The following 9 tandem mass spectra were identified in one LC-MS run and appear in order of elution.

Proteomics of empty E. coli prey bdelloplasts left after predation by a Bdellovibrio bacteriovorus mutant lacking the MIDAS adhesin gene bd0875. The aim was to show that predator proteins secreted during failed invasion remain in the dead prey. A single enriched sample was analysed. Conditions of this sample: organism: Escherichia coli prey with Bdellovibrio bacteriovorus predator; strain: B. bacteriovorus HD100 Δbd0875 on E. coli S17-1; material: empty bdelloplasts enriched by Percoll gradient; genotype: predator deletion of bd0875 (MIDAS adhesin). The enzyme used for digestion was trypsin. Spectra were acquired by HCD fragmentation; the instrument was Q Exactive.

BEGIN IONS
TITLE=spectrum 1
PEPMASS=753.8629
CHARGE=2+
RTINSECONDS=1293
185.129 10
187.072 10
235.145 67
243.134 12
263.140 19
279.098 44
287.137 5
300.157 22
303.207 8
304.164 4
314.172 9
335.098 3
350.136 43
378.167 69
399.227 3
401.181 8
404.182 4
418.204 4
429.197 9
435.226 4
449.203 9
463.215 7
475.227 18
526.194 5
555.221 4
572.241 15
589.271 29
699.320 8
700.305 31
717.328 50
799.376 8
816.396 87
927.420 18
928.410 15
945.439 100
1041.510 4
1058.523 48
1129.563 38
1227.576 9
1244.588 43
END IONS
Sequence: VYDALEVQNGNER
P(correct): 99%
Close rivals: none
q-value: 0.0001
Peaks accounted for: 304.164 -> y(2), 418.204 -> y(3), 475.227 -> y(4), 589.271 -> y(5), 717.328 -> y(6), 816.396 -> y(7), 945.439 -> y(8), 1058.523 -> y(9), 1129.563 -> y(10), 1244.588 -> y(11), 263.140 -> b(2), 378.167 -> b(3), 449.203 -> b(4), 287.137 -> y(2)-NH3, 401.181 -> y(3)-NH3, 572.241 -> y(5)-NH3, 699.320 -> y(6)-H2O, 700.305 -> y(6)-NH3, 799.376 -> y(7)-NH3, 927.420 -> y(8)-H2O, 928.410 -> y(8)-NH3, 235.145 -> a(2), 185.129 -> int(AL), 187.072 -> int(DA), 243.134 -> int(LE), 279.098 -> int(YD), 300.157 -> int(DAL), 314.172 -> int(ALE), 350.136 -> int(YDA), 429.197 -> int(DALE)

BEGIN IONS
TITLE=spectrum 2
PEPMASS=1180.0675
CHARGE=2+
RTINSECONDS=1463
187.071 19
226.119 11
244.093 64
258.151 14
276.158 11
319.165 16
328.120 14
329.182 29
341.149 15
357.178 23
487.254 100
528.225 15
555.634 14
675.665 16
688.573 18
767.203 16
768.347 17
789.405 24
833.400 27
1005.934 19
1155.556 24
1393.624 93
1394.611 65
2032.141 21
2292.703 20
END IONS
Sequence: DAGIEASQIGYVNAHGTSTPAGDK
P(correct): 90%
Close rivals: none
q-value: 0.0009
Peaks accounted for: 319.165 -> y(3), 487.254 -> y(5), 833.400 -> y(9), 1155.556 -> y(12), 187.071 -> b(2), 244.093 -> b(3), 357.178 -> b(4), 329.182 -> a(4), 226.119 -> int(PAG), 341.149 -> int(PAGD)

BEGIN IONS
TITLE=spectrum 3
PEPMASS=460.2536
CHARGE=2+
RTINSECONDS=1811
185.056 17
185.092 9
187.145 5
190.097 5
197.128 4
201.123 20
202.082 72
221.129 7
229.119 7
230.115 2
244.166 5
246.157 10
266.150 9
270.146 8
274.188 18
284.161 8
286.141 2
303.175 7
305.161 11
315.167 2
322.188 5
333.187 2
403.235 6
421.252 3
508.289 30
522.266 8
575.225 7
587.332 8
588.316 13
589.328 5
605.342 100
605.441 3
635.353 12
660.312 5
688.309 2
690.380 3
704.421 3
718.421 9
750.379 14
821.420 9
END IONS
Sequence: SNLPSVFR
P(correct): 99%
Close rivals: none
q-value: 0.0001
Peaks accounted for: 322.188 -> y(2), 421.252 -> y(3), 508.289 -> y(4), 605.342 -> y(5), 303.175 -> y(5)^2+, 718.421 -> y(6), 202.082 -> b(2), 315.167 -> b(3), 305.161 -> y(2)-NH3, 587.332 -> y(5)-H2O, 588.316 -> y(5)-NH3, 185.056 -> b(2)-NH3, 185.092 -> int(PS), 266.150 -> int(PSV-H2O), 284.161 -> int(PSV)
Likely also present: VADLFEAR, 2+, precursor 460.75. Ions: 246.157 -> y(2), 286.141 -> b(3), 522.266 -> y(4), 635.353 -> y(5), 750.379 -> y(6), 821.420 -> y(7)

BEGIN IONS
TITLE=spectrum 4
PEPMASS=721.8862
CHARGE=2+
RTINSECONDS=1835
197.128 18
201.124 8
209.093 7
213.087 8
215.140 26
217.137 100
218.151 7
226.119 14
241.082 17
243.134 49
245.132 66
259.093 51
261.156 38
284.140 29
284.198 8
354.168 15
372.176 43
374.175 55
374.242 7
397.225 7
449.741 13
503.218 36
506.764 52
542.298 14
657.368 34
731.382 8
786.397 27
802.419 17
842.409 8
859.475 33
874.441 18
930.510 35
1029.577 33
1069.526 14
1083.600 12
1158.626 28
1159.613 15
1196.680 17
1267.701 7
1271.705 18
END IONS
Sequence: KTDLNVDPWINK
P(correct): 90%
Close rivals: none
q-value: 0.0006
Peaks accounted for: 261.156 -> y(2), 374.242 -> y(3), 657.368 -> y(5), 786.397 -> b(7), 1069.526 -> b(9)

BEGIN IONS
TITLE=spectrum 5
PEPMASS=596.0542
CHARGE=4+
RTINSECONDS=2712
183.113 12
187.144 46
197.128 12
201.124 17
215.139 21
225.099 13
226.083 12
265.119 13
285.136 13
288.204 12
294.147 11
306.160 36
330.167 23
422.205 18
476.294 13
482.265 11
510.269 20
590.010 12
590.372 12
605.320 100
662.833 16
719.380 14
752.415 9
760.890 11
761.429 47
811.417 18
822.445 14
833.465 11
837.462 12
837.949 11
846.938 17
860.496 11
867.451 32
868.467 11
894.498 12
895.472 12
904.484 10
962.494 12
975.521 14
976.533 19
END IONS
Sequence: QNLTAPATM[+15.9949]IDWRPVVHEMR
P(correct): 90%
Close rivals: none
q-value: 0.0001
Peaks accounted for: 306.160 -> y(2), 867.451 -> y(7), 605.320 -> y(9)^2+, 662.833 -> y(10)^2+, 719.380 -> y(11)^2+, 225.099 -> b(2)-H2O, 226.083 -> b(2)-NH3, 510.269 -> b(5)-H2O, 846.938 -> b(15)-H2O^2+

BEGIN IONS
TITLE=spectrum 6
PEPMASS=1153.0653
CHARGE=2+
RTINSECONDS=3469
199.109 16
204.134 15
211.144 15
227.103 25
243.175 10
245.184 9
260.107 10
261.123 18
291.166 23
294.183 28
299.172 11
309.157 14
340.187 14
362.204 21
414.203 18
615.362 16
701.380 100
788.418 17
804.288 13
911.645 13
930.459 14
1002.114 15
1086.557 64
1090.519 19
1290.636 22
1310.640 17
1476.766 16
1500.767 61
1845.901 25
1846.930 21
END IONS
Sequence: YPTQSPMPLTVAC[+57.0215]ASPELASGK
P(correct): 90%
Close rivals: none
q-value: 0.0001
Peaks accounted for: 204.134 -> y(2), 291.166 -> y(3), 362.204 -> y(4), 701.380 -> y(7), 788.418 -> y(8), 1090.519 -> y(11), 1290.636 -> y(13), 1500.767 -> y(15), 261.123 -> b(2), 199.109 -> int(PT), 211.144 -> int(PL), 227.103 -> int(PE), 340.187 -> int(PEL)

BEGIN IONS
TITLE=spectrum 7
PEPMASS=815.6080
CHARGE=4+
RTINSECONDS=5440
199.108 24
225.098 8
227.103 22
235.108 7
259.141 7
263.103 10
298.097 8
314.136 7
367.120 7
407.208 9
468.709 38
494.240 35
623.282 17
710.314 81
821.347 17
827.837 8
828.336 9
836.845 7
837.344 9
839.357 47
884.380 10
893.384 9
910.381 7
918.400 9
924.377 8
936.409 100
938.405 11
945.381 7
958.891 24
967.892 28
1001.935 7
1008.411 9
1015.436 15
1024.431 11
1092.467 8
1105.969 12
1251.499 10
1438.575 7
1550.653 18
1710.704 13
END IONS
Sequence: FDFPDRDDENWLC[+57.0215]HSLYLPESESMTR
P(correct): 99%
Close rivals: none
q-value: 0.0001
Peaks accounted for: 407.208 -> y(3), 494.240 -> y(4), 623.282 -> y(5), 710.314 -> y(6), 839.357 -> y(7), 936.409 -> y(8), 468.709 -> y(8)^2+, 918.400 -> y(22)^3+, 263.103 -> b(2), 893.384 -> b(7), 1008.411 -> b(8), 1251.499 -> b(10), 1550.653 -> b(12), 924.377 -> b(14)^2+, 967.892 -> b(15)^2+, 1024.431 -> b(16)^2+, 1105.969 -> b(17)^2+, 259.141 -> y(2)-NH3, 821.347 -> y(7)-H2O, 958.891 -> b(15)-H2O^2+, 1015.436 -> b(16)-H2O^2+, 235.108 -> a(2), 199.108 -> int(PE-CO), 225.098 -> int(HS), 227.103 -> int(PE), 298.097 -> int(C[+57.0215]H), 314.136 -> int(PES)

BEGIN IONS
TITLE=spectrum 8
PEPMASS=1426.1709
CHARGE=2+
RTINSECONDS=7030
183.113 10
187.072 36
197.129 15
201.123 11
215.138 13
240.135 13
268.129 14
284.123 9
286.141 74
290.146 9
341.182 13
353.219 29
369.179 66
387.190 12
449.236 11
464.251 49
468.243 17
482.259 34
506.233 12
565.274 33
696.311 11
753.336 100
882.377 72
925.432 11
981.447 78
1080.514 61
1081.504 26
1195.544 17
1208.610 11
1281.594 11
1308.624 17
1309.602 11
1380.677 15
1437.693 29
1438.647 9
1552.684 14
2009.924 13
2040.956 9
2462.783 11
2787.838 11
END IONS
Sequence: EGVITVEDGTGLQDELDVVEGMQFDR
P(correct): 98%
Close rivals: none
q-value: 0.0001
Peaks accounted for: 290.146 -> y(2), 565.274 -> y(4), 696.311 -> y(5), 753.336 -> y(6), 882.377 -> y(7), 981.447 -> y(8), 1080.514 -> y(9), 1195.544 -> y(10), 1308.624 -> y(11), 1552.684 -> y(13), 187.072 -> b(2), 286.141 -> b(3), 268.129 -> b(3)-H2O, 482.259 -> b(5)-H2O, 183.113 -> int(TV-H2O), 197.129 -> int(IT-H2O), 201.123 -> int(TV), 215.138 -> int(IT)

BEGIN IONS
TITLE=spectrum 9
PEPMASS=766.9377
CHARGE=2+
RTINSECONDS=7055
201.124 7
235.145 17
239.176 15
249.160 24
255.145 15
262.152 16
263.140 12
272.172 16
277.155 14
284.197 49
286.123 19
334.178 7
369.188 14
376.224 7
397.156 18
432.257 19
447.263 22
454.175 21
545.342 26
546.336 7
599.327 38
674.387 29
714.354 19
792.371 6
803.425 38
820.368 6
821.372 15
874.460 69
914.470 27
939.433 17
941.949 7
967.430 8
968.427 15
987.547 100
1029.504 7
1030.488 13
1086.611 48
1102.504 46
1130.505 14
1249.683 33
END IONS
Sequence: AVLYVIAEELGISR
P(correct): 99%
Close rivals: none
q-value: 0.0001
Peaks accounted for: 262.152 -> y(2), 432.257 -> y(4), 545.342 -> y(5), 674.387 -> y(6), 803.425 -> y(7), 874.460 -> y(8), 987.547 -> y(9), 1086.611 -> y(10), 1249.683 -> y(11), 284.197 -> b(3), 447.263 -> b(4), 546.336 -> b(5), 201.124 -> int(IS), 235.145 -> int(YV-CO), 249.160 -> int(LY-CO), 263.140 -> int(YV), 277.155 -> int(LY), 376.224 -> int(VLY)